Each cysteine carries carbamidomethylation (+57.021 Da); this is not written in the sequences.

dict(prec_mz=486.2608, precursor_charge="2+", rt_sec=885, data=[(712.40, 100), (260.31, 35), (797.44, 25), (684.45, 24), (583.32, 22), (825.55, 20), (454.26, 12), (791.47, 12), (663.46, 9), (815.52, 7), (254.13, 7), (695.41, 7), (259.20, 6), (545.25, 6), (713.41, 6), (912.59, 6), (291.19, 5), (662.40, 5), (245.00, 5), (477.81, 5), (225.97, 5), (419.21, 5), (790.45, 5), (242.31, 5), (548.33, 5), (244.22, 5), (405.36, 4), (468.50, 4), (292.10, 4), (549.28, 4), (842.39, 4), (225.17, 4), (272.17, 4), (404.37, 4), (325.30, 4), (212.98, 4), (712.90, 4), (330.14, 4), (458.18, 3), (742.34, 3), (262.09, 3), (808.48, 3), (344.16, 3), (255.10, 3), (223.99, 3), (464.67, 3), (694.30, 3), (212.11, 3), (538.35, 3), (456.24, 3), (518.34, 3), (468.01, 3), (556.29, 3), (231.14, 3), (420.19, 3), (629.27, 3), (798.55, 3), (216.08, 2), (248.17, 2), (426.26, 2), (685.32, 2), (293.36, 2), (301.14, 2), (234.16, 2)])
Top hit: RPAEEELK, 99%
Formula: C41H70N12O15 | Monoisotopic mass: 970.5084 Da | Error: -1.3 ppm | Taxon: Homo sapiens | Observed mass: 970.507 Da | Stretches of unproven order: none
Marked peaks: b6 at 712.40, y2 at 260.31, y7-H2O or a7 at 797.44, a6 at 684.45, b5 at 583.32, b7 at 825.55, b4 at 454.26, y7 at 815.52, b2 at 254.13, b6-NH3 at 695.41, b3 at 325.30, b7-NH3 at 808.48, b6-H2O at 694.30, y4 at 518.34

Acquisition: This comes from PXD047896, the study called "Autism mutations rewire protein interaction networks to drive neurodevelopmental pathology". The sample was sourced from Homo sapiens. Experimental condition: method: Orbitrap Fusion Lumos, label-free. Digestion enzyme: trypsin. Tandem mass spectra were obtained by HCD. Fragments were measured at unit resolution, so match them within 0.5 m/z.